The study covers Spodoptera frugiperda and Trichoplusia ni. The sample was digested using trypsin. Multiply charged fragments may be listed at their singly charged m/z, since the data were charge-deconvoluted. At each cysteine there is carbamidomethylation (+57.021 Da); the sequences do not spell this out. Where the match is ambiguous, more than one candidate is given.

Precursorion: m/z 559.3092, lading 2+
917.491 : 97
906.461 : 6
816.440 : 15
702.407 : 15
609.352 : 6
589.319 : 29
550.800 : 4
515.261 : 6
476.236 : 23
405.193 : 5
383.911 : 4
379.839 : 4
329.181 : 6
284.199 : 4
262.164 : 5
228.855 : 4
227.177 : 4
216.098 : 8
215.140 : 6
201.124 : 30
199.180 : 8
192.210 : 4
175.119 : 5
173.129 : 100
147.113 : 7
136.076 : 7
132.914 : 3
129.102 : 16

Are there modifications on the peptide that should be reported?
No modification to report.

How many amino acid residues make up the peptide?
The peptide has 10 residues.

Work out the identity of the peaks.
147.113 (y1 +K), 405.193 (y3 +EE), 476.236 (y4 +A), 589.319 (y5 +L), 702.407 (y6 +I), 816.440 (y7 +N), 917.491 (y8 +T), 201.124 (b2 +TV), 129.102 (y1-H2O), 173.129 (a2), 550.800 (precursor-NH3++), 199.180 (internal IL-CO), 216.098 (internal TN), 227.177 (internal IL), 329.181 (internal TNI)

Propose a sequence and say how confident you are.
{"TVTNILAEEK": "99%"}

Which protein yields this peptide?
Uncharacterized protein LOC113497854 (LOC113497854, A0A7E5VZ71, Trichoplusia ni), residues 72 to 81; it is shared, with other genes numbering 1.

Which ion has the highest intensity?
The peak at m/z 173.129 is assigned to a2, which represents the first 2 residues (TV), charge 1+, minus CO.

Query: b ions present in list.
b2.